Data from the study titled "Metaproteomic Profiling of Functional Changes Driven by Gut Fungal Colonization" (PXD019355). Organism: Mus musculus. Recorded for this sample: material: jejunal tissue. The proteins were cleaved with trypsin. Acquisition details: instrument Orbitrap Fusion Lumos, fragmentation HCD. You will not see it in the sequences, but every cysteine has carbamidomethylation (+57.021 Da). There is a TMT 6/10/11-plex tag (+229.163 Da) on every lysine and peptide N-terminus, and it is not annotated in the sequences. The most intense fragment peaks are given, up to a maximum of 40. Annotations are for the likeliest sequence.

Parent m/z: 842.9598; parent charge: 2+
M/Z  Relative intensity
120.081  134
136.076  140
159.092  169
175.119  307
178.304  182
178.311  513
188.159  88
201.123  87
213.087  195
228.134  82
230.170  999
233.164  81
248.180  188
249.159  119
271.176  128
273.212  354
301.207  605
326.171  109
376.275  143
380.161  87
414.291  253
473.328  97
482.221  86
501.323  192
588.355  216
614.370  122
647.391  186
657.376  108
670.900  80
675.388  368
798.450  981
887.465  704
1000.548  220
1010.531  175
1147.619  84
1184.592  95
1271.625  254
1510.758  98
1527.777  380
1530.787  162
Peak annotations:
mz,ion
175.119,y1
798.450,y6
1010.531,y8
1184.592,y10
1271.625,y11
301.207,b1
414.291,b2
501.323,b3
588.355,b4
675.388,b5
887.465,b7
1000.548,b8
1147.619,b9
271.176,y2-NH3
657.376,b5-H2O
273.212,a1
473.328,a3
647.391,a5
201.123,int(LS)
213.087,int(PD)
326.171,int(PDL)
120.081,immonium F
136.076,immonium Y
230.170,cleaved tag
Putative peptide: ALSSSPDLFSYIR
Confidence in the match: 99%
Mods: only the fixed ones; Elemental formula: C74[13C]4H122N17[15N]O23; Monoisotopic mass: 1683.9035 Da; Precursor error: +0.9 ppm; Intensity explained: 73%; Bonds covered: 9 of 12; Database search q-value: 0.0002; Source protein: Amino acid transporter heavy chain SLC3A2 (Slc3a2, P10852); Position in protein: 436-448; Species: Mus musculus; Measured neutral mass: 1683.905 Da; Cleavage: one end was not made by the enzyme; Order not shown by the fragments: P6-D7, S10-I12